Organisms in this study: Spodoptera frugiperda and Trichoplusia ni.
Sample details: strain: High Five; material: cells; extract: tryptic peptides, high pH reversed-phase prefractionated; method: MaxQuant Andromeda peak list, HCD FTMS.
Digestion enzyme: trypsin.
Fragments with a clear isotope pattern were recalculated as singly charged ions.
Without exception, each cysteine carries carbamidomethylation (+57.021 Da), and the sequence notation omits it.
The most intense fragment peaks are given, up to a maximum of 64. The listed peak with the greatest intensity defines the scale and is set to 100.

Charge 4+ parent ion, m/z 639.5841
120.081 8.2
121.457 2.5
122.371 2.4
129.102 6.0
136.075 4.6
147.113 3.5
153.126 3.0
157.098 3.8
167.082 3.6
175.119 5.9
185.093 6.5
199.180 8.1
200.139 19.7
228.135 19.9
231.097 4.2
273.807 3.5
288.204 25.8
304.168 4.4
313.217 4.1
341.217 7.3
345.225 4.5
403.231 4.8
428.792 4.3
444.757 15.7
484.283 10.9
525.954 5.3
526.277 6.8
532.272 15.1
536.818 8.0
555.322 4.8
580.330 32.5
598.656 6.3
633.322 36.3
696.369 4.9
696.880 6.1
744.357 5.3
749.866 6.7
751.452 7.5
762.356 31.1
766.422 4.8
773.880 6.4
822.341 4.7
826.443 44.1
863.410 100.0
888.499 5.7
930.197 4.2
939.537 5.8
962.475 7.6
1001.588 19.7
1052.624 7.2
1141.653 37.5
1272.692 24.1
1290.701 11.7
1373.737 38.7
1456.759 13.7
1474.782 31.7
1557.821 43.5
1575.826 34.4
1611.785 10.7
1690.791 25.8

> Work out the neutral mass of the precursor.
2554.307 Da, where the mass equals 4 times (m/z − 1.00728).

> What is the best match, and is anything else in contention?
RVLDAPVHLASMTTTVTETEDLR
Certainty: near certain, 99%

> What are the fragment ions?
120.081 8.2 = b(2)-NH3++
121.457 2.5 = unassigned
122.371 2.4 = unassigned
129.102 6.0 = unassigned
136.075 4.6 = unassigned
147.113 3.5 = unassigned
153.126 3.0 = unassigned
157.098 3.8 = unassigned
167.082 3.6 = unassigned
175.119 5.9 = y(1)+
185.093 6.5 = unassigned
199.180 8.1 = unassigned
200.139 19.7 = unassigned
228.135 19.9 = unassigned
231.097 4.2 = int TE
273.807 3.5 = unassigned
288.204 25.8 = y(2)+
304.168 4.4 = unassigned
313.217 4.1 = unassigned
341.217 7.3 = unassigned
345.225 4.5 = unassigned
403.231 4.8 = y(3)+
428.792 4.3 = unassigned
444.757 15.7 = b(8)++
484.283 10.9 = b(4)+
525.954 5.3 = unassigned
526.277 6.8 = unassigned
532.272 15.1 = y(4)+
536.818 8.0 = b(10)++
555.322 4.8 = b(5)+
580.330 32.5 = b(11)++
598.656 6.3 = b(17)+++
633.322 36.3 = y(5)+
696.369 4.9 = b(13)++
696.880 6.1 = unassigned
744.357 5.3 = y(6)-H2O+
749.866 6.7 = unassigned
751.452 7.5 = b(7)+
762.356 31.1 = y(6)+
766.422 4.8 = unassigned
773.880 6.4 = unassigned
822.341 4.7 = unassigned
826.443 44.1 = unassigned
863.410 100.0 = y(7)+
888.499 5.7 = b(8)+
930.197 4.2 = unassigned
939.537 5.8 = unassigned
962.475 7.6 = y(8)+
1001.588 19.7 = b(9)+
1052.624 7.2 = unassigned
1141.653 37.5 = b(11)-H2O+
1272.692 24.1 = b(12)-H2O+
1290.701 11.7 = b(12)+
1373.737 38.7 = b(13)-H2O+
1456.759 13.7 = unassigned
1474.782 31.7 = b(14)-H2O+
1557.821 43.5 = unassigned
1575.826 34.4 = b(15)-H2O+
1611.785 10.7 = unassigned
1690.791 25.8 = unassigned